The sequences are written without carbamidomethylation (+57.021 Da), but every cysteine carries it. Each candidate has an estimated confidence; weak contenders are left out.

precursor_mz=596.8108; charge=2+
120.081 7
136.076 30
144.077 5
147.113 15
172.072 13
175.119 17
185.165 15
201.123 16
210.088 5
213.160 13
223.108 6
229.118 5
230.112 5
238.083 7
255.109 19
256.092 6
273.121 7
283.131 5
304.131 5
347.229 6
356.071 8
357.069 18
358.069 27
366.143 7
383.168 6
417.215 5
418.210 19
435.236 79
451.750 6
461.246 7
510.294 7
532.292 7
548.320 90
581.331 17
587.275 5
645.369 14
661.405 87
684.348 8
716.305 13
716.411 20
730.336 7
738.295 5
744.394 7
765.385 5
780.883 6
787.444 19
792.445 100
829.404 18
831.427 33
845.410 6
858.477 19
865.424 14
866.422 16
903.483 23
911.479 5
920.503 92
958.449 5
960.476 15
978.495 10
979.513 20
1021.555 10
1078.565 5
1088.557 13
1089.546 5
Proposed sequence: NGTQMILPYR (very high)
Modifications: none | Formula: C52H85N15O15S | Mass error: +0.0 ppm | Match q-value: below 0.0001 | Precursor neutral mass: 1191.607 Da
Fragment matches:
120.081 7 ?
136.076 30 immonium Y
144.077 5 a2
147.113 15 ?
172.072 13 b2
175.119 17 y1
185.165 15 ?
201.123 16 ?
210.088 5 ?
213.160 13 ?
223.108 6 ?
229.118 5 ?
230.112 5 int(TQ)
238.083 7 ?
255.109 19 b3-H2O
256.092 6 b3-NH3
273.121 7 b3
283.131 5 ?
304.131 5 ?
347.229 6 ?
356.071 8 ?
357.069 18 ?
358.069 27 ?
366.143 7 ?
383.168 6 b4-H2O
417.215 5 ?
418.210 19 y3-NH3
435.236 79 y3
451.750 6 ?
461.246 7 ?
510.294 7 ?
532.292 7 ?
548.320 90 y4
581.331 17 ?
587.275 5 ?
645.369 14 ?
661.405 87 y5
684.348 8 ?
716.305 13 ?
716.411 20 ?
730.336 7 ?
738.295 5 ?
744.394 7 ?
765.385 5 ?
780.883 6 ?
787.444 19 ?
792.445 100 y6
829.404 18 ?
831.427 33 ?
845.410 6 ?
858.477 19 ?
865.424 14 ?
866.422 16 ?
903.483 23 y7-NH3
911.479 5 ?
920.503 92 y7
958.449 5 ?
960.476 15 ?
978.495 10 ?
979.513 20 ?
1021.555 10 y8
1078.565 5 y9
1088.557 13 ?
1089.546 5 ?

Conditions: Organisms in this study: Spodoptera frugiperda and Trichoplusia ni. Sample conditions: strain: High Five; material: cells; extract: tryptic peptides, high pH reversed-phase prefractionated; method: MaxQuant Andromeda peak list, HCD FTMS. Enzyme used for proteolysis: trypsin. The software merged each recognised isotope cluster into one peak at charge 1.